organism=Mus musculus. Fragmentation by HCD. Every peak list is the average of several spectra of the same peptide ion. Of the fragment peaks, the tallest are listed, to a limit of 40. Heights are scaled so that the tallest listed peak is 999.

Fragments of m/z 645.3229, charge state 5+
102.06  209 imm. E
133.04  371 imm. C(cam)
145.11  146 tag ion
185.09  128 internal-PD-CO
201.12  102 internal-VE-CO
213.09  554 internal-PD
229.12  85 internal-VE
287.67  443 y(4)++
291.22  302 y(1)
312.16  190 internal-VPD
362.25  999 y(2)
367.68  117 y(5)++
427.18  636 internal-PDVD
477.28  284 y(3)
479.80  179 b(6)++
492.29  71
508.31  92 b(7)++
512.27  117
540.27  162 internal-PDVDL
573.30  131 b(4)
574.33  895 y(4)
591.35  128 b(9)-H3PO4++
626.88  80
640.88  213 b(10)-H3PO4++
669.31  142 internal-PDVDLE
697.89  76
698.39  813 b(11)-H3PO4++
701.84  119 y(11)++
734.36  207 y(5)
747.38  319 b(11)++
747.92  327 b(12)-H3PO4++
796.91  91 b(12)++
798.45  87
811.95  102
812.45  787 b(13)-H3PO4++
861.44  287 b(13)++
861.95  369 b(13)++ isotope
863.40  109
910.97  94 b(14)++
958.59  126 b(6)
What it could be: {"[+144.1021]-LEGELK[+144.1021]GPS[+79.9663]VDVEVPDVDLEC[+57.0215]PDAK[+144.1021]": "99%"}
Chemical formula: C128[13C]9H225N31[15N]3O50PS
Monoisotopic mass: 3221.5780 Da
Matched intensity: 94%
Backbone bonds with an ion: 12 of 24
Order taken from the database: L1-E4, L5-K6, P8-D11, P15-E20